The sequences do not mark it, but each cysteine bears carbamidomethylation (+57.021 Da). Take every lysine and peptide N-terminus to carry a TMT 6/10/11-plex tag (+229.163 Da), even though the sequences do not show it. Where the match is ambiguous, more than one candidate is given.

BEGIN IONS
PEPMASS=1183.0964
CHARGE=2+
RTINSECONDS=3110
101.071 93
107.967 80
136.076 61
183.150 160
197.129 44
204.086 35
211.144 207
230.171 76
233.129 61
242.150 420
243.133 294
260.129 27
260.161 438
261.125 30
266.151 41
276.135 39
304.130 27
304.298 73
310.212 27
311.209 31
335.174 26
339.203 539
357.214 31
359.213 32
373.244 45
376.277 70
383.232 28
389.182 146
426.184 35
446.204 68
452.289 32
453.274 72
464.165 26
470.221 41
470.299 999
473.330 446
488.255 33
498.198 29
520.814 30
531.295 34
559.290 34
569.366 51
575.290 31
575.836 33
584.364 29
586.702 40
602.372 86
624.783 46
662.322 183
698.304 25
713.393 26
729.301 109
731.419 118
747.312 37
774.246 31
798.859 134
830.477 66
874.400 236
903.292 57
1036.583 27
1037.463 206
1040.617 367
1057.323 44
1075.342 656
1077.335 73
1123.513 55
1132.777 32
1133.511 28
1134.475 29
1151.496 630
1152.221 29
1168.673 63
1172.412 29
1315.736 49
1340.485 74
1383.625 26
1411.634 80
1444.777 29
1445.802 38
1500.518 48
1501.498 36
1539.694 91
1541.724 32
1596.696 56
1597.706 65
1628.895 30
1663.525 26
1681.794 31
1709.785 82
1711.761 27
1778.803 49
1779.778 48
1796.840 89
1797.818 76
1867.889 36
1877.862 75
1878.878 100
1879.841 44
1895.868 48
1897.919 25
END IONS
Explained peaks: 260.161 [y2 +QL], 373.244 [y3 +L], 470.299 [y4 +P], 569.366 [y5 +V], 359.213 [b1 +E], 488.255 [b2 +E], 575.290 [b3 +S], 662.322 [b4 +S], 874.400 [b6 +PD], 1037.463 [b7 +Y], 1151.496 [b8 +N], 1411.634 [b10 +PY], 1539.694 [b11 +Q], 1596.696 [b12 +G], 1709.785 [b13 +I], 1796.840 [b14 +S], 1895.868 [b15 +V], 242.150 [y2-H2O], 243.133 [y2-NH3], 452.289 [y4-H2O], 453.274 [y4-NH3], 1133.511 [b8-H2O], 1134.475 [b8-NH3], 1778.803 [b14-H2O], 1779.778 [b14-NH3], 1877.862 [b15-H2O], 1878.878 [b15-NH3], 1123.513 [a8], 1383.625 [a10], 1681.794 [a13], 1867.889 [a15], 183.150 [PL-CO internal], 197.129 [VP internal], 211.144 [PL internal], 233.129 [PY-CO internal], 261.125 [PY internal], 310.212 [VPL internal], 339.203 [PLQ internal], 357.214 [GISV internal], 389.182 [PYQ internal], 446.204 [PYQG internal], 559.290 [PYQGI internal], 101.071 [imm(Q)], 136.076 [imm(Y)], 230.171 [whole tag], 1597.706 [b12 isotope]
Best hit: EESSPDYNPYQGISVPLQL
Probability: 99%
Mods: only the fixed ones; Molecular formula: C103[13C]4H162N23[15N]O36; Share of listed intensity explained: 62%; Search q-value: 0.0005; Protein: Secretogranin-2 (Scg2, P10362); Measured neutral mass: 2364.178 Da

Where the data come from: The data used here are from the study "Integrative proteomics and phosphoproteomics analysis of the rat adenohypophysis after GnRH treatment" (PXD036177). Sample source (organism): Rattus norvegicus. Conditions of this sample: material: adenohypophysis; multiplexed conditions: negative control and GnRH (gonadorelin) treated. Proteins were subjected to digestion with trypsin. Mass spectrometer Q Exactive HF, fragmentation HCD.